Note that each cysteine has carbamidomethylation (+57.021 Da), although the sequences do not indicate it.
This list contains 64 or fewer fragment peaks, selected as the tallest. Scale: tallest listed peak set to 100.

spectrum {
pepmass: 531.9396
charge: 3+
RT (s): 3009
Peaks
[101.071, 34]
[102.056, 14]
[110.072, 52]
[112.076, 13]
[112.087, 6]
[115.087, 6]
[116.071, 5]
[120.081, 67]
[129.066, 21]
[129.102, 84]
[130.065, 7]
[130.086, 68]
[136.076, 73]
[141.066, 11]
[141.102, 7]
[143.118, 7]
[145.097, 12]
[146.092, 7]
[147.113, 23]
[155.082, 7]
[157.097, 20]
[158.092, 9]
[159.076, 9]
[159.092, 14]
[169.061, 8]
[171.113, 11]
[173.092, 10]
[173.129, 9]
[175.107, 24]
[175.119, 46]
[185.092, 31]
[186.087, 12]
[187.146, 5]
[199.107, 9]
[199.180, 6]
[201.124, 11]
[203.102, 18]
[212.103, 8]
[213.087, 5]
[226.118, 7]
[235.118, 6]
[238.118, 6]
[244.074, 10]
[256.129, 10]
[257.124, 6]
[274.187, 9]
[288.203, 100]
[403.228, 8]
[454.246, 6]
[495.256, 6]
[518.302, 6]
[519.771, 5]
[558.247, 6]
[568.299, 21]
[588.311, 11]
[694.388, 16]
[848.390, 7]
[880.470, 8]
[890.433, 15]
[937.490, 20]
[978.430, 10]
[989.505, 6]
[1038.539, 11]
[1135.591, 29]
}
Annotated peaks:
  175.119 y1
  288.203 y2
  403.228 y3
  694.388 y5
  880.470 y6
  937.490 y7
  1038.539 y8
  519.771 y8^2+
  1135.591 y9
  568.299 y9^2+
  203.102 b2
  158.092 y1-17
  185.092 b2-18
  256.129 b3-18
  175.107 a2
  257.124 int. AGQ
  101.071 immonium Q
  112.087 immonium R-17
  136.076 immonium Y
  159.092 immonium W
Proposed peptide: TTAGQPTGWYKDLR [very strong, 99%]
Mods: none; Theoretical neutral mass: 1592.7947 Da; Cleavages seen: 9 of 13; Observed mass: 1592.797 Da; Order not fixed by the main ion series: A3-Q5, Y10-K11

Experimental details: The biological source of the sample is Homo sapiens. Sample details: material: peripheral blood mononuclear cells; treatment: untreated control; extract: nuclear proteins; method: Q Exactive LC-MS/MS. Peptides were generated by digestion with trypsin. Peptides were fragmented with HCD.